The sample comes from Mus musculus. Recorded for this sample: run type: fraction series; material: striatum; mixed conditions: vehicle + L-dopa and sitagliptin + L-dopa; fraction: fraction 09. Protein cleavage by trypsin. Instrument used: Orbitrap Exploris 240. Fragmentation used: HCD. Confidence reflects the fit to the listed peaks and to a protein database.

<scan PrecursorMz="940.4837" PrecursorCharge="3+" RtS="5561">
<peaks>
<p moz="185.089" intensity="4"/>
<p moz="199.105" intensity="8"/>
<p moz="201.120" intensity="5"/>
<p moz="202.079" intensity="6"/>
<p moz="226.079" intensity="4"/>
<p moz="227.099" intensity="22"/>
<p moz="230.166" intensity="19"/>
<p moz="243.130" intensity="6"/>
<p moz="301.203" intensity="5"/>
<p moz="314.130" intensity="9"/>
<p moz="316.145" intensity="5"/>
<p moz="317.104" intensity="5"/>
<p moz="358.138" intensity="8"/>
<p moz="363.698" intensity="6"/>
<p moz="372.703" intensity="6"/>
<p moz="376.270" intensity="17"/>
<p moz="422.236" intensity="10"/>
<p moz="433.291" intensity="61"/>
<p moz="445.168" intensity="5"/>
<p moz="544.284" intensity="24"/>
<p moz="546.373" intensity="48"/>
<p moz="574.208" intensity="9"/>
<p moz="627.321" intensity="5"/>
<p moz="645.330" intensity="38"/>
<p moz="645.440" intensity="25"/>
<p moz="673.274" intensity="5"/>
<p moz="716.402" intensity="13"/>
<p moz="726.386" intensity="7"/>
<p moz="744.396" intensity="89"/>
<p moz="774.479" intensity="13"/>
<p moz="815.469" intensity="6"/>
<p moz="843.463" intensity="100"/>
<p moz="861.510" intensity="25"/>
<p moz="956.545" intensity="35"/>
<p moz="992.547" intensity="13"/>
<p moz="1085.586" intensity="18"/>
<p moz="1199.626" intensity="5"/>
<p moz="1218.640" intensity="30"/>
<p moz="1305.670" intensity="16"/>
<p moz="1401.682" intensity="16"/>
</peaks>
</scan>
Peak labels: 376.27 = y(1) +K(tmt), 433.29 = y(2) +G, 546.37 = y(3) +I, 645.44 = y(4) +V, 774.48 = y(5) +E, 861.51 = y(6) +S, 992.55 = y(7) +M, 1218.64 = y(9) +PE, 1305.67 = y(10) +S, 301.20 = b(1) +(tmt)-A, 544.28 = b(4) +AGD, 645.33 = b(5) +T, 744.40 = b(6) +V, 843.46 = b(7) +V, 956.55 = b(8) +I, 1085.59 = b(9) +E, 1199.63 = b(10) +N, 1401.68 = b(12) +SD, 627.32 = b(5)-H2O, 726.39 = b(6)-H2O, 716.40 = a(6), 815.47 = a(7), 185.09 = internal SP, 199.11 = internal PE-CO, 201.12 = internal TV, 202.08 = internal NS, 227.10 = internal PE, 243.13 = internal IE, 314.13 = internal SPE, 316.15 = internal DTV, 317.10 = internal NSD, 358.14 = internal PEM, 445.17 = internal SPEM, 574.21 = internal PEMSE, 673.27 = internal PEMSEV, 230.17 = whole tag
First choice: (tmt)-AAGDTVVIENSDISPEMSEVIGK(tmt) (prob. 99%)
Elemental formula: C115[13C]8H205N27[15N]2O43S | Calculated mass: 2818.4676 Da | Explained intensity: 97% | Cleavages seen: 18 of 22 | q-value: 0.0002 | Organism: Mus musculus